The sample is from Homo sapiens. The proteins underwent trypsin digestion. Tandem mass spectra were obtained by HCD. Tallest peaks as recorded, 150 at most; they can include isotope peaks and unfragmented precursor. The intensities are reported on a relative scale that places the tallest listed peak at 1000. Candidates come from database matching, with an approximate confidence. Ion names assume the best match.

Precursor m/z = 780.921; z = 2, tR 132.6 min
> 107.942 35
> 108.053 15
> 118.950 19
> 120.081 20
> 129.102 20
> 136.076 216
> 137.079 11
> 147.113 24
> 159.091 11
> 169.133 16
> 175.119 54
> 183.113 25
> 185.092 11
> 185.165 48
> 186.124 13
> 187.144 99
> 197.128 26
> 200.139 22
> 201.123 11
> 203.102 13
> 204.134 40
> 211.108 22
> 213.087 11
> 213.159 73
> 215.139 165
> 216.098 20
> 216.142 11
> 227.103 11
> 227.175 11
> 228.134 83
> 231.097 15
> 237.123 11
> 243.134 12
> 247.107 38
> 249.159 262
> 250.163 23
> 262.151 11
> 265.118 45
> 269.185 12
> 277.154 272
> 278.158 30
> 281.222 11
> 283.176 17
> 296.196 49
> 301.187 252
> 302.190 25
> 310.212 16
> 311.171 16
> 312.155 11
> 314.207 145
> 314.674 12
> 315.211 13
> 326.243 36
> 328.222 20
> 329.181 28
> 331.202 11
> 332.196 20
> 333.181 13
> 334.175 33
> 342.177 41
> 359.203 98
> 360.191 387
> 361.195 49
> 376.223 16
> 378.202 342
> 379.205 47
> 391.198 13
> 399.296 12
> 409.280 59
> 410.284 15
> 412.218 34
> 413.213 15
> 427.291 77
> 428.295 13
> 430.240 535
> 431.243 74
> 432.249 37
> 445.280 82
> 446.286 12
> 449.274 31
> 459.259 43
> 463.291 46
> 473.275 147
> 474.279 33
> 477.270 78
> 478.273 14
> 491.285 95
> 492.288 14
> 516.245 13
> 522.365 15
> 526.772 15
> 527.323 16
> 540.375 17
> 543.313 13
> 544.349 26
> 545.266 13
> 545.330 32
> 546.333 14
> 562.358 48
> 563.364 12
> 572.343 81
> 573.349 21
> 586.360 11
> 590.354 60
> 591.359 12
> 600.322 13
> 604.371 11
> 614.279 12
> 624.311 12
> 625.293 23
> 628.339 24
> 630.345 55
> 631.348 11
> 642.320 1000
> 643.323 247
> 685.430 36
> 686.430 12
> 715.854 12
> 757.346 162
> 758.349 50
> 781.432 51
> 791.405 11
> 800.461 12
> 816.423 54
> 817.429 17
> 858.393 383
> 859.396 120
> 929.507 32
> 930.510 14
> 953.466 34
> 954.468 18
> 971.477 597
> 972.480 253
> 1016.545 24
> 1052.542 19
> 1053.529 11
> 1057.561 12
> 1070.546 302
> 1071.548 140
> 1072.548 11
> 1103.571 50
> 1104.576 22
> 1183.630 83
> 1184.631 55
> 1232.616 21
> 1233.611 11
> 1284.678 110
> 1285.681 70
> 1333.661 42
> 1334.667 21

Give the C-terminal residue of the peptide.
The residue is arginine (R).

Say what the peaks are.
m/z 136.076: imm Y
m/z 137.079: imm Y iso1
m/z 175.119: y1
m/z 185.092: internal PS
m/z 185.165: internal LV-CO
m/z 187.144: internal TL-CO
m/z 197.128: internal TL-H2O
m/z 213.087: internal DP
m/z 213.159: internal LV
m/z 215.139: internal TL
m/z 216.142: internal TL iso1
m/z 237.123: internal YT-CO
m/z 247.107: internal YT-H2O
m/z 249.159: a2
m/z 250.163: a2 iso1
m/z 262.151: y2
m/z 265.118: internal YT
m/z 277.154: b2
m/z 278.158: b2 iso1
m/z 296.196: internal TLV-H2O
m/z 314.207: internal TLV
m/z 315.211: internal TLV iso1
m/z 326.243: internal LVL
m/z 342.177: y3-NH3
m/z 359.203: y3
m/z 360.191: b3-H2O
m/z 361.195: b3-H2O iso1
m/z 378.202: b3
m/z 379.205: b3 iso1
m/z 413.213: y4-NH3
m/z 427.291: internal TLVL
m/z 428.295: internal TLVL iso1
m/z 430.240: y4
m/z 431.243: y4 iso1
m/z 432.249: y4 iso2
m/z 463.291: a4
m/z 473.275: b4-H2O
m/z 474.279: b4-H2O iso1
m/z 477.270: internal YTLV
m/z 478.273: internal YTLV iso1
m/z 491.285: b4
m/z 492.288: b4 iso1
m/z 526.772: y10-H2O++
m/z 545.266: y5
m/z 562.358: a5
m/z 563.364: a5 iso1
m/z 572.343: b5-H2O
m/z 573.349: b5-H2O iso1
m/z 590.354: b5
m/z 591.359: b5 iso1
m/z 624.311: y6-H2O
m/z 625.293: y6-NH3
m/z 642.320: y6
m/z 643.323: y6 iso1
m/z 685.430: b6-H2O
m/z 686.430: b6-H2O iso1
m/z 715.854: y13-NH3++
m/z 757.346: y7
m/z 758.349: y7 iso1
m/z 858.393: y8
m/z 859.396: y8 iso1
m/z 953.466: y9-H2O
m/z 954.468: y9-H2O iso1
m/z 971.477: y9
m/z 972.480: y9 iso1
m/z 1052.542: y10-H2O
m/z 1053.529: y10-NH3
m/z 1070.546: y10
m/z 1071.548: y10 iso1
m/z 1072.548: y10 iso2
m/z 1183.630: y11
m/z 1184.631: y11 iso1
m/z 1284.678: y12
m/z 1285.681: y12 iso1

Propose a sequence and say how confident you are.
LYTLVLTDPDAPSR, probability 0.90

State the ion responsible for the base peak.
The ion observed at m/z 642.320 is y6. It represents the last 6 residues (PDAPSR), charge 1+.

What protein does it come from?
Phosphatidylethanolamine-binding protein 1 (PEBP1, P30086), residues 63 to 76.

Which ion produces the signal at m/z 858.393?
m/z 858.393 = y8; the last 8 residues (TDPDAPSR), charge 1+.